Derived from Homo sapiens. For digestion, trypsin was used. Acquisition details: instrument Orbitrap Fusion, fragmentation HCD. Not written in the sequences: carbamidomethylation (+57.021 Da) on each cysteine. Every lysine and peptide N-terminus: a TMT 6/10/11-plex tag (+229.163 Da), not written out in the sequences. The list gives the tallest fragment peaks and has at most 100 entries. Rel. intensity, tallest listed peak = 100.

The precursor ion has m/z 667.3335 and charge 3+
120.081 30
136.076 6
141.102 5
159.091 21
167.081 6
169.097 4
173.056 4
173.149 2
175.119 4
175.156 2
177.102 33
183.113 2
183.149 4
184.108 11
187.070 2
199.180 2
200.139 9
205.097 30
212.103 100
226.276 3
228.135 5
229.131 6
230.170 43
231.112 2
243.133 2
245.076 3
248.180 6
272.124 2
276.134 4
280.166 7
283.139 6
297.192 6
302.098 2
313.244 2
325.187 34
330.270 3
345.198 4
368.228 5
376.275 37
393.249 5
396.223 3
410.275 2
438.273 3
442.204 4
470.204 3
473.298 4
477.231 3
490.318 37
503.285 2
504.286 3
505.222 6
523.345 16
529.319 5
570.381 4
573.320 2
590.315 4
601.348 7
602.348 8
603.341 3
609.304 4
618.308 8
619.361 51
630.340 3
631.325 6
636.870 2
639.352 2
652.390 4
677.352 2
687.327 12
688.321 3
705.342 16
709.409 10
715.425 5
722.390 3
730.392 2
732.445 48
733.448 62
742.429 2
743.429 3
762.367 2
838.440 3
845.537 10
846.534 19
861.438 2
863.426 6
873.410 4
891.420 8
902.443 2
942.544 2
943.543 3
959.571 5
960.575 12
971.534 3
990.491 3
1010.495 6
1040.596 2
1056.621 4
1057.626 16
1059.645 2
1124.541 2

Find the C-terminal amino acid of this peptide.
Lysine, K.

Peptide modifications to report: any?
No reportable modification.

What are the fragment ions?
376.275 y1 +K; 523.345 y2 +F; 652.390 y3 +E; 709.409 y4 +G; 838.440 y5 +E; 1010.495 y7 +GD; 345.198 b1 +D; 505.222 b2 +C; 618.308 b3 +I; 705.342 b4 +S; 891.420 b5 +W; 990.491 b6 +V; 687.327 b4-H2O; 873.410 b5-H2O; 477.231 a2; 590.315 a3; 677.352 a4; 863.426 a5; 272.124 int(VGD); 302.098 int(GDE); 120.081 immonium F; 159.091 immonium W; 230.170 cleaved tag

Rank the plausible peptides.
DCISWVGDEGEFK (high)

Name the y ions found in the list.
y1, y2, y3, y4, y5 and y7.

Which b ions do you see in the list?
b1, b2, b3, b4, b5 and b6.

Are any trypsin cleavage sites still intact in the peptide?
There are none.